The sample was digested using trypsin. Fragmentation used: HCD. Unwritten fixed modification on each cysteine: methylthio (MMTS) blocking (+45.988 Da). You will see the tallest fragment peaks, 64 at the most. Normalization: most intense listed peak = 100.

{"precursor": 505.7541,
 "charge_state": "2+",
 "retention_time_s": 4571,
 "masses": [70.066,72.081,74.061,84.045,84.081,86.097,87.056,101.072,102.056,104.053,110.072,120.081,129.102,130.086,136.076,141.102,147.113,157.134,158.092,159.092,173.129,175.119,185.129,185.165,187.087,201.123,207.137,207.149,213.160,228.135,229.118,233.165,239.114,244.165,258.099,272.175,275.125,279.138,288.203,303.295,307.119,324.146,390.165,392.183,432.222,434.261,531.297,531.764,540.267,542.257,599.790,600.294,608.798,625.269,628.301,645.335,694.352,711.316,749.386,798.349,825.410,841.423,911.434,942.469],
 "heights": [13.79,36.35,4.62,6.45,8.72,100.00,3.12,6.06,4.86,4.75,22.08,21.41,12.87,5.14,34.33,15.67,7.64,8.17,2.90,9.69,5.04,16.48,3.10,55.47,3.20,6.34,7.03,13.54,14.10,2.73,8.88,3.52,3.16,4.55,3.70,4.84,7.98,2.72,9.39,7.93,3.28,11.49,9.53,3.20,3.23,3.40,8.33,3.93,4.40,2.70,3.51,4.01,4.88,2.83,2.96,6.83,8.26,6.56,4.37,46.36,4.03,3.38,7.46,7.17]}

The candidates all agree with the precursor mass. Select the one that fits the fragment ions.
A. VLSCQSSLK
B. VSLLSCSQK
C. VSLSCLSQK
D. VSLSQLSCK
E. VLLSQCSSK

A = VLSCQSSLK. Count the b and y ions that match: 6 for A, 3 for B, 3 for C, 3 for D and 4 for E.

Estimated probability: 99%
Explained peaks: 72.081 (V immonium); 84.045 (Q-NH3 immonium); 84.081 (K-NH3 immonium); 86.097 (L/I immonium); 101.072 (Q immonium); 129.102 (y1-H2O); 130.086 (y1-NH3); 147.113 (y1); 173.129 (LS-CO internal); 185.165 (a2); 201.123 (LS internal); 213.160 (b2); 434.261 (y4); 711.316 (y6); 798.349 (y7); 911.434 (y8)